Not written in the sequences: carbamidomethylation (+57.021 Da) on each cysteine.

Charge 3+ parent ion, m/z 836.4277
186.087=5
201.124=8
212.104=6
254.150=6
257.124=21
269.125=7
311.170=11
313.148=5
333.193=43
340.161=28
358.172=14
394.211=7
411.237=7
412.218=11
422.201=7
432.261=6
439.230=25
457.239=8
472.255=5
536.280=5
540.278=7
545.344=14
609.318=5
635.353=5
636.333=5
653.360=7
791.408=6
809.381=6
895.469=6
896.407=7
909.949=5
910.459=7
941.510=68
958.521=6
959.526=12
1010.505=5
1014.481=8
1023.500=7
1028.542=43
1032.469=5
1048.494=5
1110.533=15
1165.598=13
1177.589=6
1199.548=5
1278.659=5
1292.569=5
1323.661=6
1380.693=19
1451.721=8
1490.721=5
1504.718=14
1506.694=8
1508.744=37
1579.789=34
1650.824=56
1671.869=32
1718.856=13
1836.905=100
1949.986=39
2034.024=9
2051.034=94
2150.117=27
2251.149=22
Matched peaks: 186.087: internal-GQ, 201.124: internal-TV, 257.124: b3, 333.193: y2, 340.161: b4-H2O, 358.172: b4, 432.261: y3, 439.230: b5-H2O, 457.239: b5, 472.255: internal-TIWA, 540.278: b6-H2O, 545.344: y4, 653.360: b7-H2O, 909.949: y18-H2O 2+, 941.510: y8, 1028.542: y9, 1165.598: y10, 1323.661: y12, 1380.693: y13, 1451.721: y14, 1508.744: y15, 1579.789: y16, 1650.824: y17, 1836.905: y18, 1949.986: y19, 2034.024: y20-NH3, 2051.034: y20, 2150.117: y21, 2251.149: y22
Candidate peptides: {"AGQTVTIWAAGAGGTHSPPSDLVWK": "99%"}
Modifications: none | Mass error: +0.3 ppm | Protein match: Lamin A (lmna, B3DKC5) | Precursor neutral mass: 2506.261 Da | Order not fixed by the main ion series: A1-Q3, G14-T15, P18-D21, W24-K25

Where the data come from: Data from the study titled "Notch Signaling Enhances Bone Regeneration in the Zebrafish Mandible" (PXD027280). Taxon: Danio rerio. Experimental condition: material: regenerating mandible tissue. For digestion, trypsin was used. Acquisition instrument: Q Exactive HF. Fragments with a clear isotope pattern were recalculated as singly charged ions.